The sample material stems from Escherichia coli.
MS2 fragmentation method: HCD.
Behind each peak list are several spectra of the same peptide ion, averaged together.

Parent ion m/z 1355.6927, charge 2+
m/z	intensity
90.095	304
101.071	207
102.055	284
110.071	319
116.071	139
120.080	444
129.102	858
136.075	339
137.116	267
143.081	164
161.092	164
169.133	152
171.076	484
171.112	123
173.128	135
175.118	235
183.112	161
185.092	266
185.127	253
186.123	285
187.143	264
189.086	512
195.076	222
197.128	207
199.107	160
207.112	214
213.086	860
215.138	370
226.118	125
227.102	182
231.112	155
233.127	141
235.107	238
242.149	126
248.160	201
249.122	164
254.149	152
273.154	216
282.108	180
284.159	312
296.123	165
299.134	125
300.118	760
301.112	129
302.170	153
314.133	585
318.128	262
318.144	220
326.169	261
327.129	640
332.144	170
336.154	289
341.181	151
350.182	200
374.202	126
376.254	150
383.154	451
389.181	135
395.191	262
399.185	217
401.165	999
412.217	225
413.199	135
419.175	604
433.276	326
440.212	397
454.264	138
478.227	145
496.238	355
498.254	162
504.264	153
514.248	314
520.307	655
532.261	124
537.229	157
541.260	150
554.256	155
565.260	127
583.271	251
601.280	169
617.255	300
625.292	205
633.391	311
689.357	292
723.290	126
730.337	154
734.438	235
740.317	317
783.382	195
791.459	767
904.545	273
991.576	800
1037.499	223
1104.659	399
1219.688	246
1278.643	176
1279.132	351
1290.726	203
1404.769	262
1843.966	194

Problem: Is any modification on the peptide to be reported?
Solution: No, nothing to report.

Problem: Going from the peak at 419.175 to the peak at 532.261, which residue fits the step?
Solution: Difference 113.086, in line with leucine or isoleucine (L/I) (residue mass 113.084).

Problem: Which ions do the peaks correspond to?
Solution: 248.160 y2 +TK; 376.254 y3 +K; 433.276 y4 +G; 520.307 y5 +S; 633.391 y6 +L; 734.438 y7 +T; 791.459 y8 +G; 904.545 y9 +L; 991.576 y10 +S; 1104.659 y11 +I; 1219.688 y12 +D; 1290.726 y13 +A; 1404.769 y14 +N; 1843.966 y18; 189.086 b2 +ST; 318.128 b3 +E; 419.175 b4 +T; 532.261 b5 +L; 129.102 y1-H2O; 171.076 b2-H2O; 300.118 b3-H2O; 401.165 b4-H2O; 514.248 b5-H2O; 601.280 b6-H2O; 161.092 a2; 504.264 a5; 273.154 int SGK; 284.159 int TLS-H2O; 296.123 int TPD-H2O; 301.112 int NAD; 302.170 int TLS; 314.133 int TPD; 318.144 int SFT-H2O; 327.129 int PDN; 332.144 int TET; 336.154 int SFT; 374.202 int SGKT; 440.212 int PDNI; 554.256 int PDNIN; 625.292 int PDNINA; 102.055 imm. E; 120.080 imm. F

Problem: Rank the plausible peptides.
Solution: STETLSFTPDNINADISLGTLSGKTK
Match probability: 0.99

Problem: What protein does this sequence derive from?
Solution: Protease 7 (ompT, P09169), residues 21 to 46.

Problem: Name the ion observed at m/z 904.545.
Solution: The ion y9 accounts for m/z 904.545: the last 9 residues (LGTLSGKTK), charge 1+.

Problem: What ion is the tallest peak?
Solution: The annotation at m/z 401.165 is b4-H2O, which stands for the first 4 residues (STET), charge 1+ after loss of water.